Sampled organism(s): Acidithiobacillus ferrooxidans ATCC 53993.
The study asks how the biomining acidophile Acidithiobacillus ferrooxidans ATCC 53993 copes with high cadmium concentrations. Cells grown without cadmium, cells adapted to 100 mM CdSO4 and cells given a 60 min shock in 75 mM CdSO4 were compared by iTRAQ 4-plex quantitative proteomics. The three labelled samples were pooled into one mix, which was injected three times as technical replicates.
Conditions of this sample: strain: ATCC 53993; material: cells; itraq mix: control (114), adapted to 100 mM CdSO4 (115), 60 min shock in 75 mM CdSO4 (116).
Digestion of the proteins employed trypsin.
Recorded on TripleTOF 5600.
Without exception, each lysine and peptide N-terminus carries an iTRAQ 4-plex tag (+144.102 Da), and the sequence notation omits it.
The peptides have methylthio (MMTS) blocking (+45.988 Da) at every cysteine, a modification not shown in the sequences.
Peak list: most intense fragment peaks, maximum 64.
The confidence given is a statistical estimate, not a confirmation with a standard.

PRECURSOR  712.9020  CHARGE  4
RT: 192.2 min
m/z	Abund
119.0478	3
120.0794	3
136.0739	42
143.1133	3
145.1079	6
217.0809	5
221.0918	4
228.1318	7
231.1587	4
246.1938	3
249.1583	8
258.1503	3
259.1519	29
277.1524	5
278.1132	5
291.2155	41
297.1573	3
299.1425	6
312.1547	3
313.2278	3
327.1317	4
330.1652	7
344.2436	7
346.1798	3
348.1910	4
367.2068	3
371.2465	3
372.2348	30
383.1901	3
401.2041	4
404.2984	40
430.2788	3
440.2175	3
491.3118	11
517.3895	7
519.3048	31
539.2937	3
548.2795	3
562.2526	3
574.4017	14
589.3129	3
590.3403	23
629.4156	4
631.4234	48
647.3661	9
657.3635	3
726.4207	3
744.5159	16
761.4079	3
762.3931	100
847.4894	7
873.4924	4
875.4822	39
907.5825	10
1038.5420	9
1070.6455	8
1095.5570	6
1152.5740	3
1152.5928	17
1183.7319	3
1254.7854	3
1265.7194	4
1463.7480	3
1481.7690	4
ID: NIFAGDLYGGLSEIALYYIGGIIK
Conf.: 0.99
Modifications: only the fixed ones | Elemental formula: C130[13C]6H210N28[15N]2O36 | Calculated mass: 2847.5666 Da | Bonds covered: 19 of 23 | From protein: Glutamine synthetase (glnA, P07804) | Organism: Acidithiobacillus ferrooxidans | Precursor neutral mass: 2847.579 Da | Residues whose order the peaks leave open: L11-A15
Assignments: y1 +K = 291.2155, y2 +I = 404.2984, y3 +I = 517.3895, y4 +G = 574.4017, y5 +G = 631.4234, y6 +I = 744.5159, y7 +Y = 907.5825, y8 +Y = 1070.6455, y9 +L = 1183.7319, b1 +N = 259.1519, b2 +I = 372.2348, b3 +F = 519.3048, b4 +A = 590.3403, b5 +G = 647.3661, b6 +D = 762.3931, b7 +L = 875.4822, b8 +Y = 1038.5420, b9 +G = 1095.5570, b10 +G = 1152.5740, b13-H2O = 1463.7480, a1 = 231.1587, a2 = 344.2436, a3 = 491.3118, internal SE = 217.0809, internal YG = 221.0918, internal YGG = 278.1132, internal LSE-H2O = 312.1547, internal YY = 327.1317, internal LSE = 330.1652, internal ALY = 348.1910, internal SEIA = 401.2041, internal LYY = 440.2175, imm. F = 120.0794, imm. Y = 136.0739, tag ion = 145.1079